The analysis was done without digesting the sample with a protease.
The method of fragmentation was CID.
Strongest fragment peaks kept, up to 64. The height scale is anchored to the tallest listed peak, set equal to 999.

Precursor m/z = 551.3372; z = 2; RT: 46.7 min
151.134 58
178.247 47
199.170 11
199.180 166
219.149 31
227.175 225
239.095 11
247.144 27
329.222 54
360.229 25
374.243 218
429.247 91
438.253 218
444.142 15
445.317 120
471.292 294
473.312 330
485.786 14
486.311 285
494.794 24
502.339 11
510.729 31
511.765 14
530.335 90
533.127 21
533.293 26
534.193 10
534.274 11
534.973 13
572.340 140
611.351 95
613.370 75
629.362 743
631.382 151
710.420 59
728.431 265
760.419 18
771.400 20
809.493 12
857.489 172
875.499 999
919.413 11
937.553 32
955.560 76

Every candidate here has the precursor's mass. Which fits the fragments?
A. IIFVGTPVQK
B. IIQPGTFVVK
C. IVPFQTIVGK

It is A, IIFVGTPVQK. Matched fragment ions of the b and y series: 13 for A, 5 for B and 2 for C.

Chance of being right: 0.99
Annotated peaks: a2 (199.180), internal FV-CO (219.149), b2 (227.175), internal FV (247.144), internal IFV (360.229), b3 (374.243), y8-H2O²⁺ (429.247), y8²⁺ (438.253), a4 (445.317), y4 (471.292), b4 (473.312), y9-H2O²⁺ (485.786), y9²⁺ (494.794), a5 (502.339), b5 (530.335), y5 (572.340), y6-H2O (611.351), b6-H2O (613.370), y6 (629.362), b6 (631.382), b7-H2O (710.420), b7 (728.431), b8-H2O (809.493), y8-H2O (857.489), y8 (875.499), b9-H2O (937.553), b9 (955.560)